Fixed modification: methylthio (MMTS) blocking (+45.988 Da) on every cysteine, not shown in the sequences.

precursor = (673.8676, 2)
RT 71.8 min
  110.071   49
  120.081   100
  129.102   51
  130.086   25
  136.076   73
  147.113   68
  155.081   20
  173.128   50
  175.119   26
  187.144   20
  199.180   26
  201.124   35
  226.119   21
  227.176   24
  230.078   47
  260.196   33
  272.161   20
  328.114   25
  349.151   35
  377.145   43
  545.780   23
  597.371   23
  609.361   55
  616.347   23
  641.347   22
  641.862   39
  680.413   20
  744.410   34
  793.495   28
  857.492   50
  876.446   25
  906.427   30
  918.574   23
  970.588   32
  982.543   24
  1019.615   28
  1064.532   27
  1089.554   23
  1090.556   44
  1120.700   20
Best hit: DGGFLLM[+15.9949]HTVLK (0.90)
Theoretical neutral mass: 1345.7064 Da
Error: +10.6 ppm
Cleavages seen: 8 of 11
Protein match: Fatty acid synthase (Fasn, P12785)
Organism: Rattus norvegicus
Observed mass: 1345.721 Da
Fragment matches: 120.081 imm F | 147.113 y1 | 129.102 y1-H2O | 857.492 y7 | 110.071 imm H | 230.078 b3 | 377.145 b4 | 641.862 precursor-CH4SO²⁺ | 349.151 a4 | 744.410 y6 | 260.196 y2 | 793.495 y7-CH4SO | 130.086 y1-NH3 | 597.371 y5 | 616.347 y11²⁺ | 680.413 y6-CH4SO

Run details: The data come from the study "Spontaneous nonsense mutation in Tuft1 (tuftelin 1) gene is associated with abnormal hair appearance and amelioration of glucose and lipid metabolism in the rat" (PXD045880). The biological material was derived from Rattus norvegicus. Recorded for this sample: strain: BXH6 recombinant inbred; material: liver; genotype: Tuft1 nonsense mutant. Cleaved with trypsin. Acquisition: HCD on Orbitrap Exploris 480.